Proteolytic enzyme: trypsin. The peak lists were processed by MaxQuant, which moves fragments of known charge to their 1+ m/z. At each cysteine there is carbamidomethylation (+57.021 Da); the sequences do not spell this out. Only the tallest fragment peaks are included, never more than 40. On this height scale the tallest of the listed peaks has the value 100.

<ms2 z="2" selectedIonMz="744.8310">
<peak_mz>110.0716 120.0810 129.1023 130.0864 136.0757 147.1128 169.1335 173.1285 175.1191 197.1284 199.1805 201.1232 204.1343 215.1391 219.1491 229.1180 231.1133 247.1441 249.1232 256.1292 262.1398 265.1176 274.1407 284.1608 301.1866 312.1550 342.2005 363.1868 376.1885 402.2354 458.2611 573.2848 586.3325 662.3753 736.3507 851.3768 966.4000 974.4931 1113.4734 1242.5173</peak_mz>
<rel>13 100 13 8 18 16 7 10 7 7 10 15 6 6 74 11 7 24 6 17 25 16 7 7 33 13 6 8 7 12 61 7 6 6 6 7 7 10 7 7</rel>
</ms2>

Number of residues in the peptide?
12 residues.

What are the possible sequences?
1) FVEFDDYDPVDK - 0.99

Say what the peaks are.
imm. F = 120.0810, y1-H2O = 129.1023, y1-NH3 = 130.0864, imm. Y = 136.0757, y1 = 147.1128, internal PV-CO = 169.1335, internal PV = 197.1284, internal VE-CO = 201.1232, a2 = 219.1491, internal VE = 229.1180, b2 = 247.1441, y2 = 262.1398, internal DPV = 312.1550, b3 = 376.1885, y4 = 458.2611, y5 = 573.2848, y6 = 736.3507, y7 = 851.3768, y8 = 966.4000, y9 = 1113.4734, y10 = 1242.5173

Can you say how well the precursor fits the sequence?
Calculated m/z: 744.8301; error: +1.2 ppm.

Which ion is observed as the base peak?
The m/z 120.0810 peak is imm. F, meaning the immonium ion of phenylalanine.

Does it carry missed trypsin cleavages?
None were missed.